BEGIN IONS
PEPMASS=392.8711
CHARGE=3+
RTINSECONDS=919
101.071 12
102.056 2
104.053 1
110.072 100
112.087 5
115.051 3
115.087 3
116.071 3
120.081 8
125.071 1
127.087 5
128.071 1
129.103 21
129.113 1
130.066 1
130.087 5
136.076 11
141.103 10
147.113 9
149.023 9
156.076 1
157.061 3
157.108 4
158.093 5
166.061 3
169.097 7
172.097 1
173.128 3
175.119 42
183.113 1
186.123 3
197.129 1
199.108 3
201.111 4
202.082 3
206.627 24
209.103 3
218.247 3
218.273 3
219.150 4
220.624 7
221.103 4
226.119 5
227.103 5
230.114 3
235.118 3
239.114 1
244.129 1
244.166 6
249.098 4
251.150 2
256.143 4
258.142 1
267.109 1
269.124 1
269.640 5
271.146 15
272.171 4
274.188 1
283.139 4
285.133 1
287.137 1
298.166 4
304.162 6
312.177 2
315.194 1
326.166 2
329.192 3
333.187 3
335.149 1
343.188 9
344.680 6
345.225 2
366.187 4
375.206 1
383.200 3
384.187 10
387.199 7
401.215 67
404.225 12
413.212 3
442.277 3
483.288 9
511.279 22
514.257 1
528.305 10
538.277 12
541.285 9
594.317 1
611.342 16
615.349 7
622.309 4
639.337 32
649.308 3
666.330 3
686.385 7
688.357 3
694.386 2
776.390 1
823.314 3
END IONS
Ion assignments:
- 101.071: imm Q
- 102.056: imm E
- 110.072: imm H
- 112.087: imm R-NH3
- 129.113: a(1)
- 141.103: PA-CO internal
- 157.108: y(1)-H2O
- 158.093: y(1)-NH3
- 169.097: PA internal
- 172.097: b(2)++
- 175.119: y(1)
- 199.108: PE-CO internal
- 201.111: y(3)++
- 220.624: b(3)++
- 227.103: PE internal
- 235.118: HP internal
- 256.143: b(4)++
- 269.640: y(4)++
- 287.137: y(2)-NH3
- 304.162: y(2)
- 315.194: a(2)
- 343.188: b(2)
- 383.200: y(3)-H2O
- 384.187: y(3)-NH3
- 387.199: parent-NH3+++
- 401.215: y(3)
- 511.279: b(4)
- 538.277: y(4)
- 611.342: a(5)
- 622.309: b(5)-NH3
- 639.337: b(5)
- 649.308: y(5)-NH3
- 666.330: y(5)
- 776.390: b(6)
Call: RWPAQHPER (90%)
Modifications: none; Elemental formula: C52H77N19O13; Theoretical neutral mass: 1175.5948 Da; Mass error: -2.8 ppm; Explained intensity: 59%; Bonds covered: 7 of 8; Neutral mass: 1175.591 Da; Order not fixed by the main ion series: R1-W2

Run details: Digestion: trypsin. The peptides were measured on Q Exactive.